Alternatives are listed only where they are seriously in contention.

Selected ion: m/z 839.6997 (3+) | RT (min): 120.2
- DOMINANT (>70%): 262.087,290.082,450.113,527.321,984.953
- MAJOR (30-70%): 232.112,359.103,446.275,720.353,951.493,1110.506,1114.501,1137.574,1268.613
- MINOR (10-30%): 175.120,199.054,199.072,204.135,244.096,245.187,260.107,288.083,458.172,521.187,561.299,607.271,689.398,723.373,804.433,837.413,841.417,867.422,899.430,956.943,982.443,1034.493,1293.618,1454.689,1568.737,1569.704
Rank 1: C[+57.0215]EC[+57.0215]VGDDINWMWFDKDGTLR
Posterior probability: 99%
Monoisotopic mass: 2516.0559 Da
Error: +8.5 ppm
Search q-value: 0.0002
From protein: phosphoenolpyruvate carboxykinase (GTP) (NEMVEDRAFT_v1g166166, A7S416)
Organism: Nematostella vectensis
Interpreted peaks: y1 at 175.120 | int. C[+57.0215]V-CO at 232.112 | int. C[+57.0215]V at 260.107 | a2 at 262.087 | int. GDD at 288.083 | b2 at 290.082 | y4 at 446.275 | b3 at 450.113 | y5 at 561.299 | y6 at 689.398 | y7 at 804.433 | y13^2 at 841.417 | y8 at 951.493 | y16^2 at 984.953 | y17^2 at 1034.493 | y18^2 at 1114.501 | y9 at 1137.574 | y10 at 1268.613 | y11 at 1454.689 | y12 at 1568.737

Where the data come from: Species: Nematostella vectensis. Experimental condition: material: whole polyps (3 females pooled); strain: North Carolina population; treatment: control (20 °C, normal conditions). Proteins were digested with trypsin. Recorded with HCD fragmentation (instrument: Q Exactive).